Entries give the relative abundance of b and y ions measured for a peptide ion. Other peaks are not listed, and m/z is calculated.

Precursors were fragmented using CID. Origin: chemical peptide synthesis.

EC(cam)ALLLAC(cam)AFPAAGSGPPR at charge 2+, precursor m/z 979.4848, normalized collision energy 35
-----
272.172/0.2 [y2]
361.118/1.4 [b3]
369.224/2.1 [y3]
405.217/0.2 [y9++]
426.246/4.9 [y4]
474.202/2.0 [b4]
513.278/2.5 [y5]
514.270/0.9 [y11++]
570.299/14.1 [y6]
587.286/5.7 [b5]
594.285/0.4 [y12++]
629.803/0.6 [y13++]
641.337/6.1 [y7]
686.346/0.2 [y14++]
700.370/8.4 [b6]
712.374/4.9 [y8]
742.888/1.3 [y15++]
771.407/13.3 [b7]
799.430/1.4 [y16++]
809.426/100.0 [y9]
834.948/0.8 [y17++]
931.438/9.7 [b8]
956.495/43.1 [y10]
1002.475/14.7 [b9]
1027.532/17.7 [y11]
1149.543/50.7 [b10]
1187.563/39.9 [y12]
1246.596/1.9 [b11]
1258.600/36.2 [y13]
1317.633/3.1 [b12]
1371.684/17.3 [y14]
1388.670/9.5 [b13]
1445.692/2.2 [b14]
1484.768/6.5 [y15]
1532.724/5.4 [b15]
1589.745/3.6 [b16]
1597.852/1.0 [y16]
1668.889/0.7 [y17]
1783.851/0.4 [b18]
-----

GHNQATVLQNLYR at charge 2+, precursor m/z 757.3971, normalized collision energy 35
-----
305.141/1.0 [b6++]
309.131/7.4 [b3]
338.182/19.2 [y2]
411.217/2.6 [b8++]
437.189/16.8 [b4]
451.266/9.4 [y3]
453.264/2.6 [y7++]
475.246/2.5 [b9++]
508.226/32.5 [b5]
532.268/2.2 [b10++]
539.306/2.5 [y9++]
565.309/39.2 [y4]
588.810/2.5 [b11++]
603.336/1.4 [y10++]
609.274/18.5 [b6]
660.357/2.9 [y11++]
670.341/2.9 [b12++]
693.368/47.7 [y5]
708.342/38.8 [b7]
806.452/100.0 [y6]
821.426/31.6 [b8]
905.520/48.8 [y7]
949.485/21.8 [b9]
1006.568/90.5 [y8]
1063.528/7.4 [b10]
1077.605/61.0 [y9]
1176.612/14.6 [b11]
1205.664/35.7 [y10]
1319.707/68.8 [y11]
1339.675/9.8 [b12]
-----

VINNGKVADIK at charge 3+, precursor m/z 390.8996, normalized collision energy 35
-----
147.113/3.8 [y1]
188.116/0.1 [y3++]
213.160/17.8 [b2]
260.197/70.3 [y2]
273.168/0.7 [y5++]
313.685/0.4 [b6++]
327.203/1.5 [b3]
337.216/0.1 [y6++]
363.219/1.2 [b7++]
365.727/0.7 [y7++]
375.224/0.8 [y3]
398.737/1.0 [b8++]
422.748/1.5 [y8++]
441.246/1.8 [b4]
446.261/1.2 [y4]
456.251/52.9 [b9++]
479.769/100.0 [y9++]
498.267/1.6 [b5]
512.793/10.6 [b10++]
536.311/35.9 [y10++]
545.329/1.6 [y5]
626.362/1.2 [b6]
673.424/0.2 [y6]
725.430/1.0 [b7]
730.446/0.6 [y7]
796.468/0.3 [b8]
844.489/0.1 [y8]
911.495/0.3 [b9]
-----

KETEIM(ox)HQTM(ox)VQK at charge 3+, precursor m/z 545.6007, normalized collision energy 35
-----
180.100/0.5 [b3++]
258.145/5.2 [b2]
261.141/0.5 [y4++]
275.171/2.8 [y2]
301.163/0.1 [b5++]
359.193/0.3 [b3]
374.240/2.7 [y3]
375.694/2.1 [y6++]
443.210/11.4 [b7++]
444.224/13.0 [y7++]
488.235/3.6 [b4]
507.240/21.7 [b8++]
521.275/3.8 [y4]
557.763/1.2 [b9++]
574.284/13.5 [y9++]
601.319/5.5 [b5]
622.323/33.8 [y5]
631.281/10.9 [b10++]
638.805/4.9 [y10++]
680.815/16.1 [b11++]
689.329/62.8 [y11++]
744.845/69.5 [b12++]
748.355/6.7 [b6]
750.381/19.9 [y6]
753.850/100.0 [y12++]
885.413/5.6 [b7]
887.440/9.7 [y7]
1013.472/0.4 [b8]
1034.476/1.5 [y8]
1114.520/0.3 [b9]
1360.624/0.5 [b11]
-----

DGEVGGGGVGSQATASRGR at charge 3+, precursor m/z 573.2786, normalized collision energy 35
-----
173.056/1.9 [b2]
175.119/0.2 [y1]
194.624/0.1 [y3++]
232.140/0.2 [y2]
238.140/0.9 [y4++]
302.098/25.3 [b3]
324.183/0.3 [y6++]
388.242/0.2 [y3]
401.167/22.2 [b4]
423.731/0.6 [y8++]
458.188/6.5 [b5]
467.247/2.1 [y9++]
475.274/0.3 [y4]
495.757/13.3 [y10++]
515.210/2.4 [b6]
545.292/4.6 [y11++]
546.311/1.3 [y5]
573.802/0.1 [y12++]
602.313/12.1 [y13++]
629.253/0.9 [b8]
630.824/44.4 [y14++]
647.358/0.2 [y6]
659.335/100.0 [y15++]
708.869/84.0 [y16++]
718.395/0.2 [y7]
728.321/2.6 [b9]
743.848/0.1 [b17++]
772.358/0.3 [b18++]
773.390/1.4 [y17++]
785.342/0.7 [b10]
846.454/0.1 [y8]
872.374/1.3 [b11]
933.486/0.1 [y9]
990.508/0.2 [y10]
1000.433/0.5 [b12]
1172.518/0.1 [b14]
1203.619/0.1 [y13]
1243.555/0.1 [b15]
-----

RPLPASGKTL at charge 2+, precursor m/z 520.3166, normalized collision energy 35
-----
233.150/18.3 [y2]
253.153/0.1 [y5++]
254.161/7.8 [b2]
268.171/0.1 [b5++]
311.687/0.1 [b6++]
337.198/0.2 [y7++]
340.198/0.3 [b7++]
361.245/2.1 [y3]
367.245/17.6 [b3]
404.245/16.4 [b8++]
418.266/2.6 [y4]
442.266/1.7 [y9++]
454.769/91.9 [b9++]
464.298/19.3 [b4]
505.298/2.4 [y5]
535.335/10.4 [b5]
576.335/0.3 [y6]
622.367/14.3 [b6]
673.388/7.4 [y7]
679.389/29.6 [b7]
786.472/3.2 [y8]
807.484/100.0 [b8]
883.525/2.8 [y9]
908.531/0.4 [b9]
-----

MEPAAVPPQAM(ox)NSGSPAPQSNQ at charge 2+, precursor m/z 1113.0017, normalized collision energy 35
-----
348.151/0.6 [y3]
358.143/0.2 [b3]
429.180/0.5 [b4]
500.217/4.0 [b5]
573.263/7.8 [y5]
599.286/47.3 [b6]
696.339/0.6 [b7]
741.353/6.1 [y7]
828.385/4.0 [y8]
885.406/1.2 [y9]
921.450/2.7 [b9]
972.438/4.2 [y10]
992.487/0.8 [b10]
1086.481/1.1 [y11]
1139.522/0.9 [b11]
1233.516/2.4 [y12]
1253.565/2.1 [b12]
1304.554/3.8 [y13]
1340.597/0.5 [b13]
1397.619/3.0 [b14]
1484.651/8.4 [b15]
1529.665/0.2 [y15]
1581.704/0.4 [b16]
1626.718/100.0 [y16]
1652.741/8.2 [b17]
1725.786/6.2 [y17]
1749.793/0.4 [b18]
1796.823/2.6 [y18]
1877.852/1.1 [b19]
1964.884/0.2 [b20]
1964.913/0.2 [y20]
-----